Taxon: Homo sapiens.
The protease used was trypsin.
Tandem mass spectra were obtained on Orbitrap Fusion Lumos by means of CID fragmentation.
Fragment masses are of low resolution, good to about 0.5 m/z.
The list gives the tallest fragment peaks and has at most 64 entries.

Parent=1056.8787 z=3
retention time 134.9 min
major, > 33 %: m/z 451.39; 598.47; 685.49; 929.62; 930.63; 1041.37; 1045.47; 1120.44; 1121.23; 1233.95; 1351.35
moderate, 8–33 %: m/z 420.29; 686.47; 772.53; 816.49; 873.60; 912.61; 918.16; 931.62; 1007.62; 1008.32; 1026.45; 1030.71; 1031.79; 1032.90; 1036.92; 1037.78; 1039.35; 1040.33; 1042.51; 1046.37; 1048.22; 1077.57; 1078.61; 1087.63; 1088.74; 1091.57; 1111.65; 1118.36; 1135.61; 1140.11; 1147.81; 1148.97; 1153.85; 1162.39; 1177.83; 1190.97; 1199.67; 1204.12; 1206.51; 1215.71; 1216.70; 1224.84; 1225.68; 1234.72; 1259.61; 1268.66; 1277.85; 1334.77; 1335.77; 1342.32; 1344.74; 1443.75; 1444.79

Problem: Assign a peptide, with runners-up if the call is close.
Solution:
1) [TMTpro]-DPAEVLGTGAEVDYLEQFGTSSFK[TMTpro] (99%)

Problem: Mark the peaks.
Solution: y1 +K[TMTpro] = 451.39, y2 +F = 598.47, y3 +S = 685.49, y4 +S = 772.53, y5 +T = 873.60, y6 +G = 930.63, y7 +F = 1077.57, y9 +EQ = 1334.77, y16²⁺ = 1041.37, b1 +[TMTpro]-D = 420.29, b5 = 816.49, b6 +L = 929.62, b8 +GT = 1087.63, b10 +GA = 1215.71, b11 +E = 1344.74, b12 +V = 1443.75, b15²⁺ +DYL = 918.16, b19²⁺ = 1148.97, b21-H2O²⁺ = 1233.95, b18²⁺ or y18²⁺ = 1120.44, y3+i = 686.47, y6+i = 931.62, b8+i = 1088.74, b10+i = 1216.70, y9+i = 1335.77

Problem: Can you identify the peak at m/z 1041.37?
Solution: Assignment for m/z 1041.37: y16²⁺, i.e. the last 16 residues (GAEVDYLEQFGTSSFK), charge 2+.